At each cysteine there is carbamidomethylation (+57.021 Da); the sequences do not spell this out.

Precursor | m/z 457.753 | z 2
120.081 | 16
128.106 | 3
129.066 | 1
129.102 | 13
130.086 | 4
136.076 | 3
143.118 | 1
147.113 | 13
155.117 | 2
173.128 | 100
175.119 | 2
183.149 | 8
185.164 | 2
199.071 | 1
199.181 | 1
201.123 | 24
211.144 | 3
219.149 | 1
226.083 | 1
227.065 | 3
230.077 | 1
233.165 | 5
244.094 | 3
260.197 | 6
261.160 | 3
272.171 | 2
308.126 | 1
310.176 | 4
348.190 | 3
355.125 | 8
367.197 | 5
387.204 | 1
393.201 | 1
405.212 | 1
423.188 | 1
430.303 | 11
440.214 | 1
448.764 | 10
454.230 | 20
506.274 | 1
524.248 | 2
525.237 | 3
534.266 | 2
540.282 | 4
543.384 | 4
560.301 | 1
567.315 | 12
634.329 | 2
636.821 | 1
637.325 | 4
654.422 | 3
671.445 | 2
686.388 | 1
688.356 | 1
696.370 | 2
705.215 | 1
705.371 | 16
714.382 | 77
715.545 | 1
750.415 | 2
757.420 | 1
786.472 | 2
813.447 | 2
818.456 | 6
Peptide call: TVFISGYK (confidence 99%)
Elemental formula: C44H67N9O12
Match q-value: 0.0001
Peak assignments: {"147.11": "y1", "310.18": "y2", "367.20": "y3", "454.23": "y4", "567.32": "y5", "714.38": "y6", "813.45": "y7", "201.12": "b2", "348.19": "b3", "129.10": "y1-H2O", "130.09": "y1-NH3", "696.37": "y6-H2O", "173.13": "a2", "233.17": "int(FI-CO)", "261.16": "int(FI)", "308.13": "int(SGY)", "405.21": "int(FISG)", "120.08": "F immonium", "136.08": "Y immonium"}

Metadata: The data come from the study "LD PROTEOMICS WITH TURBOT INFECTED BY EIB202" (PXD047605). Source organism: Scophthalmus maximus. Sample details: material: liver lipid droplets; time: 48 hours post-injection; treatment: PBS injection (control). Proteins were subjected to digestion with trypsin. Instrument: Q Exactive HF; fragmentation: HCD.